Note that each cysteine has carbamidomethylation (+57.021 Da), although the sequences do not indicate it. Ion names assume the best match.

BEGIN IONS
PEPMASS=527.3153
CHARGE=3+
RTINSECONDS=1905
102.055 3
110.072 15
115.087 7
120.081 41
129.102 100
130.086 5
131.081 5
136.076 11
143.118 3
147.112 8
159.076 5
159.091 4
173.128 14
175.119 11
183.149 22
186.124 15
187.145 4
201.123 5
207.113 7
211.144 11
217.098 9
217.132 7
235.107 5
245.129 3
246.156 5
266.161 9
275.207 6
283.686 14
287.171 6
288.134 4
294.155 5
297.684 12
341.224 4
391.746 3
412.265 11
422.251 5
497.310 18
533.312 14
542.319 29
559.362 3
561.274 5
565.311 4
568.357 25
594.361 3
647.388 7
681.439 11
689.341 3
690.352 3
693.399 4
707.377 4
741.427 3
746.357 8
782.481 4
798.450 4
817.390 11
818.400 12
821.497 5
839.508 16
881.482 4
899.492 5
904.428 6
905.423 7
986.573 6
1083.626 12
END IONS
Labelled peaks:
m/z 110.072: H immonium
m/z 120.081: F immonium
m/z 129.102: y1-H2O
m/z 130.086: y1-NH3
m/z 131.081: a2
m/z 147.112: y1
m/z 159.076: b2
m/z 183.149: int(PL-CO)
m/z 186.124: int(GK)
m/z 211.144: int(PL)
m/z 217.132: int(PF-CO)
m/z 245.129: int(PF)
m/z 266.161: int(HK)
m/z 275.207: y2
m/z 287.171: b3
m/z 294.155: int(GVH)
m/z 297.684: b6++
m/z 341.224: y6++
m/z 391.746: y7++
m/z 412.265: y3
m/z 422.251: int(GVHK)
m/z 497.310: b5
m/z 533.312: y10-H2O++
m/z 542.319: y10++
m/z 568.357: y5
m/z 594.361: b6
m/z 647.388: y12++
m/z 681.439: y6
m/z 741.427: b7
m/z 782.481: y7
m/z 798.450: b8
m/z 821.497: y8-H2O
m/z 839.508: y8
m/z 881.482: b9-H2O
m/z 899.492: b9
m/z 986.573: y9
m/z 1083.626: y10
Call: TGKPLPFGTLGVHKK
Conf.: secure, 99%
PTMs: none
Molecular formula: C74H122N20O18
Theoretical neutral mass: 1578.9246 Da
Precursor error: -0.3 ppm
Cleavages seen: 11 of 14
Protein: DNA ligase 3 (LIG3, P49916)
Position in protein: 568-582
Organism: Homo sapiens
Precursor neutral mass: 1578.924 Da
Residues the ladder does not order: T1-G2, P4-L5, G11-V12

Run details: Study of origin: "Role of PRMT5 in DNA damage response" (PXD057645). Derived from Homo sapiens. The sample: treatment: untreated. Digest: trypsin. The mass spectrometer used was Orbitrap Exploris 240, with HCD as the fragmentation method.